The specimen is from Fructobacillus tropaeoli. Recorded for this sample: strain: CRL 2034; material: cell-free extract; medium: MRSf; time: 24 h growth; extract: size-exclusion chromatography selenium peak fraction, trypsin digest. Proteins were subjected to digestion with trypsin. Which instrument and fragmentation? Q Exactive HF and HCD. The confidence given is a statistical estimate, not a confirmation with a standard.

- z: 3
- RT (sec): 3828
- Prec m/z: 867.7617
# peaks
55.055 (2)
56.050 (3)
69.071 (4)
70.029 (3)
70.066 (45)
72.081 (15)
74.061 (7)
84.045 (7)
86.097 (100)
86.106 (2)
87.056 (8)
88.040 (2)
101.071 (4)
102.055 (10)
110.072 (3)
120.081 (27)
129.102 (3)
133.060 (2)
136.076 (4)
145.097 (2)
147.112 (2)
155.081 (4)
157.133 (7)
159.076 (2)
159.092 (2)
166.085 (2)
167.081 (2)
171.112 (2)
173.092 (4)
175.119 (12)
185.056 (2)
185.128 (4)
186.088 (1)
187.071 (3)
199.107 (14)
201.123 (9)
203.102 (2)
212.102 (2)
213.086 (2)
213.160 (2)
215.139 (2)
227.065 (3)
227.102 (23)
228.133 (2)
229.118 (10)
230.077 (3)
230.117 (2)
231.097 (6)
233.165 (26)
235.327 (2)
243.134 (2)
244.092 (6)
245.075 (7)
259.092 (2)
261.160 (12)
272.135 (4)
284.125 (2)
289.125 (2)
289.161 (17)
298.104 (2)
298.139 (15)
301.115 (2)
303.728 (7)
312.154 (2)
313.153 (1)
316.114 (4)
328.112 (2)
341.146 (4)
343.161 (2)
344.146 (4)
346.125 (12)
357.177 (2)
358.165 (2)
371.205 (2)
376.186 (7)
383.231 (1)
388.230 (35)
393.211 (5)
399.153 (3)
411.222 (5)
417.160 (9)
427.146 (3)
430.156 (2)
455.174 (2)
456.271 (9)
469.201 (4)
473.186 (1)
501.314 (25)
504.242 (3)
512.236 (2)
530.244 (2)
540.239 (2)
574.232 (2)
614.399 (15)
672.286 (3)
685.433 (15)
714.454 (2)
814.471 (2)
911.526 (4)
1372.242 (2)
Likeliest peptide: FLDQGEEIATEDIDNPEALIVNR
Probability correct: 99%
Modifications: none
Calculated mass: 2600.2606 Da
Precursor error: +1.0 ppm
Intensity explained: 86%
Backbone bonds with an ion: 11 of 22
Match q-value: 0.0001
Taxon: Fructobacillus tropaeoli
Measured neutral mass: 2600.263 Da
Interpreted peaks: {"y(1)": 175.119, "y(2)": 289.161, "y(3)": 388.230, "y(4)": 501.314, "y(5)": 614.399, "y(6)": 685.433, "y(7)": 814.471, "y(8)": 911.526, "y(8)++": 456.271, "b(2)": 261.160, "b(3)": 376.186, "b(4)": 504.242, "y(2)-NH3": 272.135, "y(3)-NH3": 371.205, "a(2)": 233.165, "internal AT-CO": 145.097, "internal AT-H2O": 155.081, "internal IA-CO": 157.133, "internal GE-CO": 159.076, "internal AT": 173.092, "internal IA": 185.128, "internal QG": 186.088, "internal GE": 187.071, "internal PE-CO": 199.107, "internal LD-CO": 201.123, "internal TE-CO": 203.102, "internal NP": 212.102, "internal TE-H2O": 213.086, "internal IV": 213.160, "internal EI-CO": 215.139, "internal ED-H2O": 227.065, "internal PE": 227.102, "internal LD": 229.118, "internal DN": 230.077, "internal TE": 231.097, "internal EI": 243.134, "internal DQ": 244.092, "internal ED": 245.075, "internal EE": 259.092, "internal GEE-H2O": 298.104, "internal PEA": 298.139, "internal DQG": 301.115, "internal GEE": 316.114, "internal TED-H2O": 328.112, "internal NPE": 341.146, "internal IDN": 343.161, "internal DID": 344.146, "internal TED": 346.125, "internal LDQ": 357.177, "internal PEAL": 411.222, "internal ATED": 417.160, "internal DQGE": 430.156, "internal EDID": 473.186, "imm(P)": 70.066, "imm(V)": 72.081, "imm(T)": 74.061, "imm(E-H2O)": 84.045, "imm(L/I)": 86.097, "imm(N)": 87.056, "imm(D)": 88.040, "imm(Q)": 101.071, "imm(E)": 102.055, "imm(F)": 120.081}